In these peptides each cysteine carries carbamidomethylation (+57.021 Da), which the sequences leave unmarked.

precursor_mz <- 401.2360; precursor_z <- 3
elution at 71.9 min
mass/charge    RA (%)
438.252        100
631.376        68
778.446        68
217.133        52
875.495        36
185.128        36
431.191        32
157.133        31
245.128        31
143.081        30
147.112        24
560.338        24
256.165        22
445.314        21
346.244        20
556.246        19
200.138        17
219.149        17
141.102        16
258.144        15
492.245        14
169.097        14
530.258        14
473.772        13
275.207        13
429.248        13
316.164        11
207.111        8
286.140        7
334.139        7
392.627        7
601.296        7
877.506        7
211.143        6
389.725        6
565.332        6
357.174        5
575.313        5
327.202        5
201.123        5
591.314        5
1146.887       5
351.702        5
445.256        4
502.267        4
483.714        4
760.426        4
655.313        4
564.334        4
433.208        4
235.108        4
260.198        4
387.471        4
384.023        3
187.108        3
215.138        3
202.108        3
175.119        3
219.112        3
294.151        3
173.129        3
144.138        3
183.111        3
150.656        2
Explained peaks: y1+ +K (147.112); y2+ +K (275.207); y3+ +A (346.244); y4+ +V (445.314); y5+ +D (560.338); y6+ +A (631.376); y7+ +F (778.446); y7++ (389.725); y8+ +P (875.495); y8++ (438.252); y9++ +A (473.772); b2+ +AA (143.081); b3+ +L (256.165); b4+ +A (327.202); y7-H2O+ (760.426); y8-H2O++ (429.248); internal-AP-CO (141.102); internal-AL-CO (157.133); internal-AP (169.097); internal-AL (185.128); internal-AK (200.138); internal-PF-CO (217.133); internal-FA (219.112); internal-PF (245.128); internal-ADV (286.140); internal-APF (316.164); internal-FAD (334.139); internal-ADVA (357.174); internal-PFAD (431.191); internal-FADV (433.208); internal-PFADV (530.258); internal-PFADVA (601.296)
Putative IDs:
#1 AALAPFADVAKK	0.99
Mods: none; Molecular formula: C56H92N14O15; Precursor mass error: -0.4 ppm; Bonds covered: 10 of 11; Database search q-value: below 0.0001; Observed mass: 1200.686 Da

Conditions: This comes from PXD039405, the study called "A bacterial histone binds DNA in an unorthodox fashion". Recorded for this sample: organism: Bdellovibrio bacteriovorus; material: cells; extract: whole cell extract; method: Q Exactive, HCD, 120 min gradient. The digest was prepared with trypsin. The fragmentation method was HCD.